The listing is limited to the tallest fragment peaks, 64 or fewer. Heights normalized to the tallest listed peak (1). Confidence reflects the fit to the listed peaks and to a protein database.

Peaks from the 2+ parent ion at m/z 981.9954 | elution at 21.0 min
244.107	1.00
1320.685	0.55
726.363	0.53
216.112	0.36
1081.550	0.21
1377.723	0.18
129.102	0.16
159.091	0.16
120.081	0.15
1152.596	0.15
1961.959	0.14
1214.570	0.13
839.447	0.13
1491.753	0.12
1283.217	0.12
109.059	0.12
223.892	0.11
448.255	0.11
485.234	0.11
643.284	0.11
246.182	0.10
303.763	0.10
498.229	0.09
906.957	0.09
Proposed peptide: GWIDNGPAAELLTYDTVK [strong]
Formula: C89H135N21O29
Precursor error: +1.4 ppm
From protein: Uncharacterized protein (DDB_G0273247, Q557C7)
Position in protein: 1119-1136
Measured neutral mass: 1961.976 Da
Order not shown by the fragments: G1-W2, I3-D4, P7-A8, A9-L11, T13-T16, V17-K18
Identified fragments:
246.18  y2 +VK
726.36  y6
839.45  y7 +L
1152.60  y10 +AEL
1320.69  y12 +PA
1377.72  y13 +G
1491.75  y14 +N
244.11  b2 +GW
643.28  b6
129.10  y1-18
216.11  a2
159.09  Imm-W

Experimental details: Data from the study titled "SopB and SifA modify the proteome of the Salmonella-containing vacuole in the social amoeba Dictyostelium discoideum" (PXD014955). The study's record names Dictyostelium discoideum and Salmonella enterica subsp. enterica serovar Typhimurium str. 14028S. Experimental condition: fraction: gel slice 2. Enzyme: trypsin. The fragmentation method was HCD, and the measurements were made on Q Exactive.